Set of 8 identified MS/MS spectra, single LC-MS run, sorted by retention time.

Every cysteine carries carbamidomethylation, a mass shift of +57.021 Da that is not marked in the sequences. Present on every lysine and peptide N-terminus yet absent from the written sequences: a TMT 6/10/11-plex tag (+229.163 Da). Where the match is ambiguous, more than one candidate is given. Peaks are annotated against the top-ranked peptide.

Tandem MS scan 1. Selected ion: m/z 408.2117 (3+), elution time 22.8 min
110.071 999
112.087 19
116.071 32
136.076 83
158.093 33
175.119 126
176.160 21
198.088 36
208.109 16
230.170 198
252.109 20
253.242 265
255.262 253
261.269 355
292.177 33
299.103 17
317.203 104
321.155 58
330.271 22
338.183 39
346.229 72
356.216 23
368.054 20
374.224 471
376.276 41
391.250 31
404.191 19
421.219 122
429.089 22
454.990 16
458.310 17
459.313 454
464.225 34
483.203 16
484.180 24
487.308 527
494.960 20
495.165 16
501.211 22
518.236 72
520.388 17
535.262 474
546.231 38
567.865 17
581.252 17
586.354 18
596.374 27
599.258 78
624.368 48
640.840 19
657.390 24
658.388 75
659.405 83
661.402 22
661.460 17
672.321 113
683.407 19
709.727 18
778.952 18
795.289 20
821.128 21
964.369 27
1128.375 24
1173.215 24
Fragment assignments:
y1: 175.12
y2: 338.18
y4: 599.26
b1: 317.20
b2: 374.22
b3: 487.31
b4: 624.37
y1-NH3: 158.09
y2-NH3: 321.16
y3-CH4SO: 421.22
y4-CH4SO: 535.26
y4-H2O: 581.25
y5-CH4SO: 672.32
b2-H2O: 356.22
a2: 346.23
a3: 459.31
a4: 596.37
int. HN: 252.11
Imm-H: 110.07
Imm-R-NH3: 112.09
Imm-Y: 136.08
cleaved tag: 230.17
Possible peptides:
  SGIHNM[Oxidation]YR: 99%
Formula: C49[13C]4H84N15[15N]O15S
Precursor error: +0.4 ppm

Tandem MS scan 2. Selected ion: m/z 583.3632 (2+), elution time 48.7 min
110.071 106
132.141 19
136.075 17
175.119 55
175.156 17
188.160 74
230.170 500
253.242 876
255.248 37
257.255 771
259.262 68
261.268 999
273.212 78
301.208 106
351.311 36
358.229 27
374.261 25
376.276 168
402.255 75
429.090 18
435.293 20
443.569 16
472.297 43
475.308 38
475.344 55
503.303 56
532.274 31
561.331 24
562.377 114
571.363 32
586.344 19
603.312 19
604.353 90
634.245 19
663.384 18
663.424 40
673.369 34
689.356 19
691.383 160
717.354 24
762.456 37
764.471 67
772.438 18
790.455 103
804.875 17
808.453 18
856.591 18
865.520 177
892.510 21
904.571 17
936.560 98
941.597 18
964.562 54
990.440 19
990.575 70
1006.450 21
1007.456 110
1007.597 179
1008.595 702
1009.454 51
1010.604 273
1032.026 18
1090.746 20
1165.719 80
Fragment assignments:
y1: 376.28
y2: 475.34
y3: 562.38
y4: 663.42
y5: 764.47
y6: 865.52
b1: 301.21
b2: 402.26
b3: 503.30
b4: 604.35
b5: 691.38
b6: 790.46
b4-H2O: 586.34
b5-H2O: 673.37
b6-H2O: 772.44
a1: 273.21
a2: 374.26
a3: 475.31
a5: 663.38
a6: 762.46
parent: 1165.72
cleaved tag: 230.17
Possible peptides:
  ATTTSVK: 99%
Formula: C45[13C]8H94N10[15N]2O16
Precursor error: -0.1 ppm

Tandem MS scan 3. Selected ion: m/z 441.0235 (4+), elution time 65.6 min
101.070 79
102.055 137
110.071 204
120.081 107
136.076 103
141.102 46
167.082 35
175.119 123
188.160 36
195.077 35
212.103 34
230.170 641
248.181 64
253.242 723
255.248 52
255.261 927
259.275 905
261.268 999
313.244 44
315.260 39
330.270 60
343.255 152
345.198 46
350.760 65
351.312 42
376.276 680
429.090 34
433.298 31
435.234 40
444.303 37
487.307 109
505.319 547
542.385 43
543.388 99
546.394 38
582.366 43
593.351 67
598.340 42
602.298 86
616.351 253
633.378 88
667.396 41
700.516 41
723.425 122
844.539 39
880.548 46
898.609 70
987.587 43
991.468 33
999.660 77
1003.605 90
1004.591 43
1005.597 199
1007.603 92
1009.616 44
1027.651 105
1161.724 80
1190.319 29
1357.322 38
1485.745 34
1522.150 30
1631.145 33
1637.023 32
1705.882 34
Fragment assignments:
y1: 376.28
y2: 505.32
y3: 633.38
b1: 343.26
b2: 700.52
b2²⁺: 350.76
b4: 898.61
b5: 1027.65
y2-H2O: 487.31
y3-NH3: 616.35
a1: 315.26
a5: 999.66
Imm-Q: 101.07
Imm-E: 102.06
cleaved tag: 230.17
Possible peptides:
  LKPTETQEK: 99%
Formula: C70[13C]12H140N15[15N]3O23
Precursor error: -0.2 ppm

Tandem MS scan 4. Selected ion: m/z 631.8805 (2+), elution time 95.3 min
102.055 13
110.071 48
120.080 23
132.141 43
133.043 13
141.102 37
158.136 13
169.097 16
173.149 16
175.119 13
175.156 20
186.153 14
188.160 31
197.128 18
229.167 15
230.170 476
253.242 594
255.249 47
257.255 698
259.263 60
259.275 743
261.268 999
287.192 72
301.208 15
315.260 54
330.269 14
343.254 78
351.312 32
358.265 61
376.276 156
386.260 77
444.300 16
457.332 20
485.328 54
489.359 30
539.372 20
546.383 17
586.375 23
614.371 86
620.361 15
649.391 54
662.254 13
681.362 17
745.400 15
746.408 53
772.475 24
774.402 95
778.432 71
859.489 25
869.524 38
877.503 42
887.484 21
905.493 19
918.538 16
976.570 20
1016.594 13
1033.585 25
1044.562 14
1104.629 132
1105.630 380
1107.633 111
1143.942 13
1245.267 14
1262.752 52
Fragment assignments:
y1: 376.28
y2: 489.36
y3: 649.39
y4: 778.43
y5: 877.50
y6: 976.57
b1: 287.19
b2: 386.26
b3: 485.33
b4: 614.37
b5: 774.40
b6: 887.48
y5-H2O: 859.49
a2: 358.27
a3: 457.33
a4: 586.38
a5: 746.41
parent: 1262.75
Imm-E: 102.06
Imm-C(cam): 133.04
cleaved tag: 230.17
Possible peptides:
  GVVECLK: 90%
Formula: C50[13C]8H101N11[15N]2O15S
Precursor error: -0.4 ppm

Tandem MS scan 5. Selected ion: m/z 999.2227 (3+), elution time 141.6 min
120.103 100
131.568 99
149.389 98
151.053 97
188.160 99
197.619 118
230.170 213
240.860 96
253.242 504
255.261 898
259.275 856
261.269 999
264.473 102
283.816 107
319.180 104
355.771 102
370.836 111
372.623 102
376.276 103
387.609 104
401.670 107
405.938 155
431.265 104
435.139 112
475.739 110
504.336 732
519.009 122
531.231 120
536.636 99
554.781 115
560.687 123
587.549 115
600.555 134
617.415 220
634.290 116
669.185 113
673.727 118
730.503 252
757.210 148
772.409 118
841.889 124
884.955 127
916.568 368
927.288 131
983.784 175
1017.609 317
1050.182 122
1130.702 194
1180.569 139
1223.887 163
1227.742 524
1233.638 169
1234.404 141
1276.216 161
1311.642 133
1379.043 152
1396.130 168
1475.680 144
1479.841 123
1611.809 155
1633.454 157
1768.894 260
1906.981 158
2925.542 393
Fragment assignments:
y1: 376.28
y3: 504.34
y4: 617.42
y5: 730.50
y7: 916.57
y8: 1017.61
y9: 1130.70
y10: 1227.74
y16: 1906.98
b12: 1768.89
b12²⁺: 884.96
cleaved tag: 230.17
Possible peptides:
  TLSNSKDEGTYNPITGELIGAK: 90%
Formula: C123[13C]12H222N29[15N]3O43
Precursor error: -0.6 ppm

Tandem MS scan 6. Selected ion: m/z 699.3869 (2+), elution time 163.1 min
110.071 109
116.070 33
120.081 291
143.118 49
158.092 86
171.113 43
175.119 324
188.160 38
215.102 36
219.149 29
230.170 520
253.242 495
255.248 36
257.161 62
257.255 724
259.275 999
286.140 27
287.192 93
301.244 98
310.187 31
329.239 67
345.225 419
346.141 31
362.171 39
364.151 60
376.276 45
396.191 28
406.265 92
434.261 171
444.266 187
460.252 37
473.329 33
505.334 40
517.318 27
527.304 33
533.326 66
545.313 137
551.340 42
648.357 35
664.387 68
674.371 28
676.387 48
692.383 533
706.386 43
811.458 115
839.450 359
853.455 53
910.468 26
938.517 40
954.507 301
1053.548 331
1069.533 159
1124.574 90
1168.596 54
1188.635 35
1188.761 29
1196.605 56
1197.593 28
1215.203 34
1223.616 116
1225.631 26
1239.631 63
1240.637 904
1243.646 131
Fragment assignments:
y1: 175.12
y3: 345.23
y4: 460.25
y6: 706.39
y7: 853.46
y8: 954.51
y9: 1069.53
b1: 329.24
b2: 444.27
b3: 545.31
b4: 692.38
b5: 839.45
b6: 938.52
b7: 1053.55
b8: 1124.57
y1-NH3: 158.09
y2-NH3: 257.16
b3-H2O: 527.30
b4-H2O: 674.37
a1: 301.24
a3: 517.32
a4: 664.39
a5: 811.46
int. VDA: 286.14
int. DTF-H2O: 346.14
int. FVD: 362.17
int. DTF: 364.15
int. TFF: 396.19
Imm-F: 120.08
cleaved tag: 230.17
Possible peptides:
  VDTFFVDAVR: 99%
Formula: C62[13C]4H101N14[15N]O18
Precursor error: +2.8 ppm

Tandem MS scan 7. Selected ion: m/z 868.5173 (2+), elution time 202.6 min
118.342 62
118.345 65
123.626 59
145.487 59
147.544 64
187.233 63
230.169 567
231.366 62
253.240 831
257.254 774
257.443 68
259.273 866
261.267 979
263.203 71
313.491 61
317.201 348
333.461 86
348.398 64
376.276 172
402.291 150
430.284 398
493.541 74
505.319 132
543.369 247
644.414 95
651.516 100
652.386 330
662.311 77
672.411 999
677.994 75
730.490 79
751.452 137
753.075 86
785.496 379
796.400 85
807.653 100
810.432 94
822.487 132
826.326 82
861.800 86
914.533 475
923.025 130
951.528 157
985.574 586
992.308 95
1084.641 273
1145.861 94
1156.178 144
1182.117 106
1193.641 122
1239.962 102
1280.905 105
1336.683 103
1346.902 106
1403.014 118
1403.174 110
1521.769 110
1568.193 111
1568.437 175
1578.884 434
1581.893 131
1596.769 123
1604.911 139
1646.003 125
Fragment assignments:
y1: 376.28
y2: 505.32
y3: 652.39
y4: 751.45
y5: 822.49
y6: 951.53
y8: 1193.64
b1: 317.20
b2: 430.28
b3: 543.37
b4: 672.41
b5: 785.50
b6: 914.53
b7: 985.57
b8: 1084.64
a2: 402.29
a4: 644.41
cleaved tag: 230.17
Possible peptides:
  SLLEIEAVFEK: 99%
Formula: C75[13C]8H136N14[15N]2O23
Precursor error: +1.6 ppm

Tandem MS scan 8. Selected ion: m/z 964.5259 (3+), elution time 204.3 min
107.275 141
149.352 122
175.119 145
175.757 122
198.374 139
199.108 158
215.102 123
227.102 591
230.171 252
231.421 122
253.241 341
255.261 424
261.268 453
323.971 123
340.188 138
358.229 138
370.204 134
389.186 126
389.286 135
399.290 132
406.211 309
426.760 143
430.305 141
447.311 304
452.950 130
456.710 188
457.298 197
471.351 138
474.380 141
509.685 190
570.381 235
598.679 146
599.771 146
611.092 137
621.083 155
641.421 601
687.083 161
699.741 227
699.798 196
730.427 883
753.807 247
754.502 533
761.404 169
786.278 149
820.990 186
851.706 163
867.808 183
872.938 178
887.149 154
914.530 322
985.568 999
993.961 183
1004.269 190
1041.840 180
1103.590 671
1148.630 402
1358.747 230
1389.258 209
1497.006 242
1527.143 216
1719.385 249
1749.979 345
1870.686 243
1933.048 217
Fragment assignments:
y2: 447.31
y5: 730.43
y8: 1103.59
b1: 358.23
b2: 457.30
b3: 570.38
b4: 641.42
b5: 754.50
b6: 914.53
b7: 985.57
b8: 1148.63
int. PEL: 340.19
cleaved tag: 230.17
Possible peptides:
  QVIALCAYPELLTSPEFPADAK: 99%
Formula: C127[13C]8H213N27[15N]2O38S
Precursor error: +0.1 ppm

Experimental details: The analysed material came from Mytilus galloprovincialis. Sample conditions: run type: fraction series; material: gills; mixed conditions: control, solvent control (acetone) and TDCPP 10 µg/L at 7 and 28 days; extract: high pH reversed-phase peptide fraction; fraction: fraction 5. Proteins were cut into peptides with trypsin. Analysis was carried out on LTQ Orbitrap Elite.